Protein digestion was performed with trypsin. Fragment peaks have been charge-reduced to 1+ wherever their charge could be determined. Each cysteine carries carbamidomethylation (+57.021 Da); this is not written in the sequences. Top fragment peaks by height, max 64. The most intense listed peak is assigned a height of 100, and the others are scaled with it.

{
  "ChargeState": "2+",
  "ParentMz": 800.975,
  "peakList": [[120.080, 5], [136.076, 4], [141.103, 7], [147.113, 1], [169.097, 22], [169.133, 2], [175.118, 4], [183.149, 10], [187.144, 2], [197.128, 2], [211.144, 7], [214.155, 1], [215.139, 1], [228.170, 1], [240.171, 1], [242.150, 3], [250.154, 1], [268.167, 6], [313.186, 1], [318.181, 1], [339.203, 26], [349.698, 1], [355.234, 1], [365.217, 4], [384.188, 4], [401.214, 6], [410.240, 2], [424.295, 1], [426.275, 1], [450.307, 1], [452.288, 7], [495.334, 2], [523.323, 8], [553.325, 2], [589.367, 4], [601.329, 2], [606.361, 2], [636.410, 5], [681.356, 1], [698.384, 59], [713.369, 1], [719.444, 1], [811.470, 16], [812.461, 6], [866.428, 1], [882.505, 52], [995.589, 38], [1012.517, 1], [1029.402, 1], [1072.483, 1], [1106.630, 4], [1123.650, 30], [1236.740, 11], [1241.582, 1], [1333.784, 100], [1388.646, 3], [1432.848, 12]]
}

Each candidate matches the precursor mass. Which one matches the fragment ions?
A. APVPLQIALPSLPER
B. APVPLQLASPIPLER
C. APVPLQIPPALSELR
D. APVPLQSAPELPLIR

Which one? A, APVPLQIALPSLPER.

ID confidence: near certain
Peak identities:
a2: 141.103
b2: 169.097
internal-PV-CO: 169.133
y1: 175.118
internal-PL-CO: 183.149
internal-PV: 197.128
internal-PL: 211.144
internal-LQ-CO: 214.155
a3: 240.171
internal-LQ: 242.150
b3-H2O: 250.154
b3: 268.167
internal-QIA: 313.186
internal-PLQ: 339.203
internal-LQI: 355.234
b4: 365.217
y3-NH3: 384.188
y3: 401.214
internal-PLQI: 452.288
internal-PLQIA: 523.323
y10-H2O++: 553.325
y5: 601.329
b6: 606.361
internal-PLQIAL: 636.410
y6-NH3: 681.356
y6: 698.384
b7: 719.444
y7: 811.470
y8: 882.505
y9: 995.589
y10-NH3: 1106.630
y10: 1123.650
y11: 1236.740
y12: 1333.784
y13: 1432.848